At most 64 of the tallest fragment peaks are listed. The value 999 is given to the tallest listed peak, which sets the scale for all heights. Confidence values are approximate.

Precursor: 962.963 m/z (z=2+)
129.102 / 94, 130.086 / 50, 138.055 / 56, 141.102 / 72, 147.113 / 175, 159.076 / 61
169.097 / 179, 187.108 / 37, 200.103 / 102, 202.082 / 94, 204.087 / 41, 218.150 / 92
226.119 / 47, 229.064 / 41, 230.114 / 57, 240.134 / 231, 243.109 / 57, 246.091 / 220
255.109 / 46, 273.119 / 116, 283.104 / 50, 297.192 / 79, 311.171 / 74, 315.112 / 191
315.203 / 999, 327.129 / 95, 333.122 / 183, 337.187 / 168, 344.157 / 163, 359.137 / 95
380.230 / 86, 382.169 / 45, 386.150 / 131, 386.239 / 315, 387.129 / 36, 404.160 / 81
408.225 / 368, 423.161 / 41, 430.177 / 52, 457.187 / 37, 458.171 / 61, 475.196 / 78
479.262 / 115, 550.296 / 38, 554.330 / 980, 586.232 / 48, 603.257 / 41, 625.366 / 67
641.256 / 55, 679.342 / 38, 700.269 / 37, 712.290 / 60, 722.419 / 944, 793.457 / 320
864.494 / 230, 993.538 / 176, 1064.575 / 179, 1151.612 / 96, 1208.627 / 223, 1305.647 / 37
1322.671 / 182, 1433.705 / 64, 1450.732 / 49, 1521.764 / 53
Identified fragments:
y1	147.113
y2	218.150
y3	315.203
y4	386.239
y6	554.330
y7	625.366
y8	722.419
y9	793.457
y10	864.494
y11	993.538
y12	1064.575
y13	1151.612
y14	1208.627
y15	1322.671
y16	1450.732
y17	1521.764
b2	246.091
b3	333.122
b4	404.160
b5	475.196
b6	603.257
y1-H2O	129.102
y1-NH3	130.086
y3-H2O	297.192
y15-NH3	1305.647
y16-NH3	1433.705
b2-NH3	229.064
b3-H2O	315.112
b4-H2O	386.150
b4-NH3	387.129
b5-H2O	457.187
b5-NH3	458.171
b6-NH3	586.232
b7-NH3	700.269
internal AP-CO	141.102
internal SA	159.076
internal AP	169.097
internal AQ	200.103
internal NS	202.082
internal SAA	230.114
internal AAP	240.134
internal QN	243.109
internal NSA-H2O	255.109
internal NSA	273.119
internal AAPA	311.171
internal APAP	337.187
internal NSAA	344.157
internal PAPAA	408.225
What it could be:
1. MNSAAQNGSAEAAPAPAAPAK: 99%
Theoretical neutral mass: 1923.9109 Da; Matched intensity: 90%; Bond coverage: 18 of 20; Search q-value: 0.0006; Organism: Spodoptera frugiperda; Neutral mass: 1923.911 Da; Residues the ladder does not order: M1-N2, P16-A17

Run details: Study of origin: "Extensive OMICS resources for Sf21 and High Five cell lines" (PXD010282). The study's record names Spodoptera frugiperda and Trichoplusia ni. Experimental condition: strain: Sf21; material: cells; extract: tryptic peptides, high pH reversed-phase prefractionated; method: MaxQuant Andromeda peak list, HCD FTMS. Proteolytic enzyme: trypsin. The peak lists were processed by MaxQuant, which moves fragments of known charge to their 1+ m/z.